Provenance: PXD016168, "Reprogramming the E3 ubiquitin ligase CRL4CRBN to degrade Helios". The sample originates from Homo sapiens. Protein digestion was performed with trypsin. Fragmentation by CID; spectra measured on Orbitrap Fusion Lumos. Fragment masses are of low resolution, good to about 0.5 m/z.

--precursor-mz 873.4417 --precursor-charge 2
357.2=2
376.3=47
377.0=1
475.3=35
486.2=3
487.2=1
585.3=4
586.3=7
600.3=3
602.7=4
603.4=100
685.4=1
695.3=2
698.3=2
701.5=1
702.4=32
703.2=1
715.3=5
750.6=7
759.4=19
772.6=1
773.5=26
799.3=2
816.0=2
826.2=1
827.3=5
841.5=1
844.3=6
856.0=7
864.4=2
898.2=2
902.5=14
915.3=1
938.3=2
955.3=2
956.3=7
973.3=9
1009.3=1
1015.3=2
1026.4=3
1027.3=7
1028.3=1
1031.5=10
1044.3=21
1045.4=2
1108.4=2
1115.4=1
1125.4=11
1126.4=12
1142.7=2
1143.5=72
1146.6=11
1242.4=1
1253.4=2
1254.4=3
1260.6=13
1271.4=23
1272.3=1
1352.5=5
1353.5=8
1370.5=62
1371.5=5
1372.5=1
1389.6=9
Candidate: DIQENDEEAVQVK(tmt), probability 0.99
PTMs: a TMT 6/10/11-plex tag on K13; Elemental formula: C70[13C]4H121N18[15N]O29; Theoretical neutral mass: 1744.8682 Da; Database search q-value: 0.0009; Protein's organism: Homo sapiens; Order not fixed by the main ion series: D1-I2
Fragment annotation: y1 +K(tmt) = 376.3, y2 +V = 475.3, y3 +Q = 603.4, y4 +V = 702.4, y5 +A = 773.5, y6 +E = 902.5, y7 +E = 1031.5, y8 +D = 1146.6, y9 +N = 1260.6, y10 +E = 1389.6, y10(2+) = 695.3, y11(2+) +Q = 759.4, b3 +DIQ = 357.2, b4 +E = 486.2, b5 +N = 600.3, b6 +D = 715.3, b7 +E = 844.3, b8 +E = 973.3, b9 +A = 1044.3, b10 +V = 1143.5, b11 +Q = 1271.4, b12 +V = 1370.5, y3-H2O = 585.3, y3-NH3 = 586.3, b7-NH3 = 827.3, b8-H2O = 955.3, b8-NH3 = 956.3, b9-H2O = 1026.4, b9-NH3 = 1027.3, b10-H2O = 1125.4, b10-NH3 = 1126.4, b11-H2O = 1253.4, b11-NH3 = 1254.4, b12-H2O = 1352.5, b12-NH3 = 1353.5, parent-H2O(2+) = 864.4, b4 isotope = 487.2, y4 isotope = 703.2, b9-NH3 isotope = 1028.3, b9 isotope = 1045.4, b11 isotope = 1272.3, b12 isotope = 1371.5